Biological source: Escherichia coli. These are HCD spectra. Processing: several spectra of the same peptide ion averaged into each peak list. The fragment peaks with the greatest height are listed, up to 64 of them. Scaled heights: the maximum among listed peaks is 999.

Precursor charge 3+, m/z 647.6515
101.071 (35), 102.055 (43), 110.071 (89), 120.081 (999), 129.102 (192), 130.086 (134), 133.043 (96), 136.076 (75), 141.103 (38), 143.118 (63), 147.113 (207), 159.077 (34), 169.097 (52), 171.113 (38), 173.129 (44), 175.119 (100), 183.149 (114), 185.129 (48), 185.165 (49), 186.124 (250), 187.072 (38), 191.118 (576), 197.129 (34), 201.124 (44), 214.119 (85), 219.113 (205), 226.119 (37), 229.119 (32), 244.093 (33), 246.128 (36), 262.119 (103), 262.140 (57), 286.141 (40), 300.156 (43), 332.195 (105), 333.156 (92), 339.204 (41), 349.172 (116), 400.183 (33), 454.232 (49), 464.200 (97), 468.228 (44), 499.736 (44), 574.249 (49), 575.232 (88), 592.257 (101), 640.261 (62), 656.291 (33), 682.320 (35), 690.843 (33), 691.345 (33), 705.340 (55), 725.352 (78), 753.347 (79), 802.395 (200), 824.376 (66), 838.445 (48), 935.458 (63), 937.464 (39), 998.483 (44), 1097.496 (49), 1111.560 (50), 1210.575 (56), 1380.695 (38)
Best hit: AFNVEGILC(cam)LPIQDSDK with a sodium ion in place of a proton (+21.982 Da) (unlocalised) (prob. 0.99)
Annotated peaks: 101.071 = immonium Q; 120.081 = immonium F; 129.102 = y1-18; 130.086 = y1-17; 133.043 = immonium C(cam); 143.118 = internal GI-28; 147.113 = y1; 171.113 = internal GI; 186.124 = internal NV-28; 191.118 = a2; 214.119 = internal NV; 219.113 = b2; 244.093 = internal QD; 262.119 = internal FN; 262.140 = y2; 333.156 = b3; 339.204 = internal PIQ; 349.172 = y3; 454.232 = internal PIQD; 464.200 = y4; 574.249 = y5-18; 575.232 = y5-17; 592.257 = y5; 656.291 = internal PIQDSD; 705.340 = y6; 802.395 = y7; 935.458 = y16^2